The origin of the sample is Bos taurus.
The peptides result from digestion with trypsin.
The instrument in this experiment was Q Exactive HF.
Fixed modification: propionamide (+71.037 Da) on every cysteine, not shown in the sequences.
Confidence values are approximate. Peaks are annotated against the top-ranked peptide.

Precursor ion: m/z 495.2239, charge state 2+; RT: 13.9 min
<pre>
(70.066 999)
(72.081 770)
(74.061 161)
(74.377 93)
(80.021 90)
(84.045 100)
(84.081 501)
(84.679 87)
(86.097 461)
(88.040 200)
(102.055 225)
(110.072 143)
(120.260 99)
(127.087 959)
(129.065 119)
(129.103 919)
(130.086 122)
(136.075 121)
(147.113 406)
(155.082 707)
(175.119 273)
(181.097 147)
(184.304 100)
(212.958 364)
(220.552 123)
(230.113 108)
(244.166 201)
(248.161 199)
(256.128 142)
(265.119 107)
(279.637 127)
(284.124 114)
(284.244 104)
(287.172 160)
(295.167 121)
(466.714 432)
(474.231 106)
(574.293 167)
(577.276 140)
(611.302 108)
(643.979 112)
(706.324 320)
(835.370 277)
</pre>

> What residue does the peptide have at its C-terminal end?
Lysine, i.e. K.

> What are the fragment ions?
imm(P) 70.066
imm(V) 72.081
imm(T) 74.061
imm(E-H2O) 84.045
imm(K-NH3) 84.081
imm(D) 88.040
imm(E) 102.055
a2 127.087
y1-H2O 129.103
y1-NH3 130.086
y1 147.113
b2 155.082
y2 248.161
a3 256.128
b3 284.124
y8^2 466.714
y6 706.324
y7 835.370

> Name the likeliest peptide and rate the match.
GPEEDDVTK
Match confidence: high
Lower-ranked matches: none in contention

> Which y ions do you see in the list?
y1, y2, y6, y7 and y8.